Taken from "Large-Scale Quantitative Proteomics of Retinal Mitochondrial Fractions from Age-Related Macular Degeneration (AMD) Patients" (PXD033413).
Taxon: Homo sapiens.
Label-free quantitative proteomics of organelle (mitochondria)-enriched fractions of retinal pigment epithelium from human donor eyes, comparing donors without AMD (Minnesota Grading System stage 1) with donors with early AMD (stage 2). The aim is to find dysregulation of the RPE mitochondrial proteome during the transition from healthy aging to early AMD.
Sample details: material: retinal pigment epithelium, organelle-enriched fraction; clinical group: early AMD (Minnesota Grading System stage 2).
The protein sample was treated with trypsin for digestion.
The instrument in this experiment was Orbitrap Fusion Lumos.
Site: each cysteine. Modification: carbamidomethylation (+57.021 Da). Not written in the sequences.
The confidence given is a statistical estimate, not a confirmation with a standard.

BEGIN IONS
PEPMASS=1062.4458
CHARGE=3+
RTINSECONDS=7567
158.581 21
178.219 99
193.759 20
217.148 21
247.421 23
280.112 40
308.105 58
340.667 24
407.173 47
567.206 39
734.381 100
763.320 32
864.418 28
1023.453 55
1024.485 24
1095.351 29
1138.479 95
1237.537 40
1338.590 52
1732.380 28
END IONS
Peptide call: CFVCPVEYNNDTNSFTVDCEPSDLFR [highly likely, 90%]
Calculated mass: 3184.3212 Da; Precursor error: -1.8 ppm; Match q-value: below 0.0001; Protein match: Phosphatidate cytidylyltransferase 2 (CDS2, O95674); Organism: Homo sapiens
Fragment matches: 734.38 [y6+] | 1138.48 [y9+] | 308.11 [b2+] | 1023.45 [y8+] | 1338.59 [y11+] | 407.17 [b3+] | 1237.54 [y10+] | 280.11 [a2+] | 567.21 [b4+] | 763.32 [b6+]